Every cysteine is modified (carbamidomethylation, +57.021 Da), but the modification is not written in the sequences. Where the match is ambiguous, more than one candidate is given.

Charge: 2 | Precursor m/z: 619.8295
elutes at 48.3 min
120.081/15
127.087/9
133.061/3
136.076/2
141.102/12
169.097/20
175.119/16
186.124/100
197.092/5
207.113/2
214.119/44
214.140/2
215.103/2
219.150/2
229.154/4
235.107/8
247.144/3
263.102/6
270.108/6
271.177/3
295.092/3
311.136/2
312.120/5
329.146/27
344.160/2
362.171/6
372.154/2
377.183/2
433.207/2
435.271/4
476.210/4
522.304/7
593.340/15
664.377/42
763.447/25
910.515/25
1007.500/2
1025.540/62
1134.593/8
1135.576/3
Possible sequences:
- NVDFVAASFIR [high]
Modifications: none; Formula: C57H87N15O16; Theoretical neutral mass: 1237.6455 Da; Precursor error: -0.9 ppm; Matched intensity: 85%; Cleavages seen: 8 of 10; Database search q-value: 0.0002; Termini: one end was not made by the enzyme; Order not shown by the fragments: N1-V2, F9-I10
Peak identities: imm F = 120.08; y1 = 175.12; a2 = 186.12; b2-NH3 = 197.09; internal SF-CO = 207.11; b2 = 214.12; internal VD = 215.10; internal FV-CO = 219.15; internal SF = 235.11; internal FV = 247.14; internal DF = 263.10; y2-NH3 = 271.18; b3-H2O = 311.14; b3-NH3 = 312.12; b3 = 329.15; internal VDF = 362.17; internal AASF = 377.18; internal DFVA = 433.21; y3 = 435.27; b4 = 476.21; y4 = 522.30; y5 = 593.34; y6 = 664.38; y7 = 763.45; y8 = 910.52; y9 = 1025.54

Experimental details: The proteins underwent trypsin digestion. The fragmentation method was HCD, and the measurements were made on Q Exactive HF.